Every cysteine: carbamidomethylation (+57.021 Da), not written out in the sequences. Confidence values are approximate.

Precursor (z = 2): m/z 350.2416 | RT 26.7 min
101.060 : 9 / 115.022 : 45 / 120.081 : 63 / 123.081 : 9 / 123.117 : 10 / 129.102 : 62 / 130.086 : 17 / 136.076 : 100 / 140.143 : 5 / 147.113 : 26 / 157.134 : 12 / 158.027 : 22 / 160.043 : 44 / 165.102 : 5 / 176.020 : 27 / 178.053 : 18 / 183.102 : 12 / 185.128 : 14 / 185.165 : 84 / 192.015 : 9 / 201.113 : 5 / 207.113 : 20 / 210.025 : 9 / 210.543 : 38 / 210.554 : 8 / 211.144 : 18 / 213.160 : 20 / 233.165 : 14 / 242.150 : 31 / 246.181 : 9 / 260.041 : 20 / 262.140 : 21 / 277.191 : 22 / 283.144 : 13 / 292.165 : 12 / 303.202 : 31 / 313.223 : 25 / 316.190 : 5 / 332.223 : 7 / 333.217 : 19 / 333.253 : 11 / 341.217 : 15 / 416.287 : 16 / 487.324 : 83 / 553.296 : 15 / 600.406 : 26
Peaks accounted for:
y1 +K: 147.113
y2 +V: 246.181
y3 +G: 303.202
y4 +I: 416.287
y5 +A: 487.324
y6 +I: 600.406
b2 +VI: 213.160
y1-H2O: 129.102
y1-NH3: 130.086
a2: 185.165
internal-AIG: 242.150
internal-AIGV: 341.217
Top hit: VIAIGVK 99%
PTMs: none | Molecular formula: C33H62N8O8 | Monoisotopic mass: 698.4691 Da | Precursor mass error: -0.6 ppm | Share of listed intensity explained: 38% | Cleavages seen: 6 of 6 | Order not shown by the fragments: none

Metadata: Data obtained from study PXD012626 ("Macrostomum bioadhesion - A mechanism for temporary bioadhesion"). The sample material stems from Macrostomum lignano. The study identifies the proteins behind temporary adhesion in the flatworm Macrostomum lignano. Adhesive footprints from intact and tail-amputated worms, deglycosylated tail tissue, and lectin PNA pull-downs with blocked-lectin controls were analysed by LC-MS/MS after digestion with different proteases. The sample: strain: DV1; material: adhesive footprints. The enzyme used for digestion was trypsin. Instrument: Q Exactive; fragmentation: HCD.